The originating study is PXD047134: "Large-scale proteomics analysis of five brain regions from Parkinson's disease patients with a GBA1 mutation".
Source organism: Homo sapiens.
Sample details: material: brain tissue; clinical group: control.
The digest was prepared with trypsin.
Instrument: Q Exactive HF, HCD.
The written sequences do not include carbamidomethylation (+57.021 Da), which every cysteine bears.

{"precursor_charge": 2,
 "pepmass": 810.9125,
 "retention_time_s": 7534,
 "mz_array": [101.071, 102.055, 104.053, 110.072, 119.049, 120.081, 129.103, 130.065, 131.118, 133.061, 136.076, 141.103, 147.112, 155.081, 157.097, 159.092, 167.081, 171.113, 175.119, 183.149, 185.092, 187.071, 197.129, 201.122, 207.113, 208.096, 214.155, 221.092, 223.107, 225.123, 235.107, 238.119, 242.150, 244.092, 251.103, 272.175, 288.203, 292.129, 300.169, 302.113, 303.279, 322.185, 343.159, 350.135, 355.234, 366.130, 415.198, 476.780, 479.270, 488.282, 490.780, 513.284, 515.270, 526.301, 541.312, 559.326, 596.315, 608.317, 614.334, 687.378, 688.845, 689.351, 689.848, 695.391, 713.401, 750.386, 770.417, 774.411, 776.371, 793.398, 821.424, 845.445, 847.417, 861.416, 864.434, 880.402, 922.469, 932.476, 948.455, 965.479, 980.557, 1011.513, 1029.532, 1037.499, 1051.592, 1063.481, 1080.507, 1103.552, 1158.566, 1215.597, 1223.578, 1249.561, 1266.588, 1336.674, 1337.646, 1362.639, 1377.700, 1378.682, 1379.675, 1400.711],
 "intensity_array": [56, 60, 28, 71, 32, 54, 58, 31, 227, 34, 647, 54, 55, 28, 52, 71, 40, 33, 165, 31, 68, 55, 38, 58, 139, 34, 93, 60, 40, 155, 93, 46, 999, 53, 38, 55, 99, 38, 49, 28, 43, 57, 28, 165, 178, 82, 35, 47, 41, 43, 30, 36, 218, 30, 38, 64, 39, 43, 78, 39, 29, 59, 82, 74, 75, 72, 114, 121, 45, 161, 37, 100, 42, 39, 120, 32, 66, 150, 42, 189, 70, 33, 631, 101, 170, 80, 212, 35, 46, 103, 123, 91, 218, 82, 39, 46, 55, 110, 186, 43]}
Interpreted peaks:
- y1, 175.119
- y2, 322.185
- y3, 479.270
- y4, 608.317
- y6, 793.398
- y7, 864.434
- y8, 965.479
- y9, 1080.507
- y10, 1266.588
- y11, 1379.675
- b2, 242.150
- b3, 355.234
- b4, 541.312
- y6-NH3, 776.371
- y8-NH3, 948.455
- y9-NH3, 1063.481
- y10-NH3, 1249.561
- y11-NH3, 1362.639
- b2-NH3, 225.123
- a2, 214.155
- internal-IWD, 415.198
- Imm-Q, 101.071
- Imm-E, 102.055
- Imm-F, 120.081
- Imm-W, 159.092
Candidate peptides:
1) LQIWDTAGQER[Deamidated]FR - 60%
2) LQLWDTAGQER[Deamidated]FR - 25%
These differ only by I and L, which have the same mass.
Precursor neutral mass: 1619.810 Da